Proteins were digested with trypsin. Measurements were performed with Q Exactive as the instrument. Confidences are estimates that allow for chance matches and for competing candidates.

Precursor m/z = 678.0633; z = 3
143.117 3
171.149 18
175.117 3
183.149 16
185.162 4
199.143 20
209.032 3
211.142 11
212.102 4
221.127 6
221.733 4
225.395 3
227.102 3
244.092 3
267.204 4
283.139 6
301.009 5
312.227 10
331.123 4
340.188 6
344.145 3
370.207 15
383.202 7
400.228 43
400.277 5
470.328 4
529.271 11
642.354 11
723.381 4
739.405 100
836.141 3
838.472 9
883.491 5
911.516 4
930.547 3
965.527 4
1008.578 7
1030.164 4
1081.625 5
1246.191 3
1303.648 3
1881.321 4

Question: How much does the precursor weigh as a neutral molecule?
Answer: Take the m/z, subtract 1.00728, multiply what remains by 3, and you get 2031.168 Da.

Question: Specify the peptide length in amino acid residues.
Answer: It contains 20 residues.

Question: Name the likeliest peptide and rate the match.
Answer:
* VVIVSNELGLGLVPLEPAGR [almost certain, 99%]

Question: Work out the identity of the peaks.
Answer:
  175.12 y1
  400.23 y4
  529.27 y5
  642.35 y6
  739.41 y7
  370.21 y7 2+
  838.47 y8
  1008.58 y10
  199.14 b2
  312.23 b3
  911.52 b9
  1081.63 b11
  383.20 y4-NH3
  171.15 a2
  183.15 int PL-CO
  211.14 int PL
  227.10 int EP
  244.09 int NE
  331.12 int SNE